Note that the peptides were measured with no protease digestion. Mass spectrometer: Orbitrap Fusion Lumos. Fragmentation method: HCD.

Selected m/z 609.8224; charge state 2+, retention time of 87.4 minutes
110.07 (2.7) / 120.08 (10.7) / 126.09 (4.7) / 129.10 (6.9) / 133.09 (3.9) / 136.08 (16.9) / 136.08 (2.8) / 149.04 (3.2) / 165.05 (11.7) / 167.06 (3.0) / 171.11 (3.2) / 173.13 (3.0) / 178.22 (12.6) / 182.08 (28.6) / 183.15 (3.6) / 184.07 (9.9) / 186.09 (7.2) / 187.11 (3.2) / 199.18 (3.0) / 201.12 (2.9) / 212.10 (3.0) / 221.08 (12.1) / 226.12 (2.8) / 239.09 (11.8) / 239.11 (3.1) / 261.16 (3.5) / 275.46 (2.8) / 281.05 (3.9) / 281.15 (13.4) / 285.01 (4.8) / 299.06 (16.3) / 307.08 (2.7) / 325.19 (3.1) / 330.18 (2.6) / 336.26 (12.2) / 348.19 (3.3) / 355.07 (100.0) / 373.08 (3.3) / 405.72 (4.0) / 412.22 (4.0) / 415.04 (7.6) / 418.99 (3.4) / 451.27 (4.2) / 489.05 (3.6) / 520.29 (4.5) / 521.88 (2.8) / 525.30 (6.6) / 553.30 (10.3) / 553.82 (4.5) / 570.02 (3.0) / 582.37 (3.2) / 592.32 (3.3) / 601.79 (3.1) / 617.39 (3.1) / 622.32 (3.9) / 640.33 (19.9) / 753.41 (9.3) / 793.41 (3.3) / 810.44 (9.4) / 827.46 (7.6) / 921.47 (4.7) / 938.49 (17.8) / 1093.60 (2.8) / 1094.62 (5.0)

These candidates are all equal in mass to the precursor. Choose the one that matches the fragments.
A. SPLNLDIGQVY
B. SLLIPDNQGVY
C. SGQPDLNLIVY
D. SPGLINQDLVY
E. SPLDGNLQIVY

A - SPLNLDIGQVY. Series b and y, matched ions: 9 for A, 5 for B, 3 for C, 3 for D and 4 for E.

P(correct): 0.99
Peak labels: 182.08 y1; 640.33 b6; 938.49 b9; 136.08 Y immonium; 281.15 y2; 810.44 b8; 753.41 b7; 525.30 b5; 921.47 y8; 412.22 b4; 622.32 b6-18; 793.41 b8-17; 325.19 PLN internal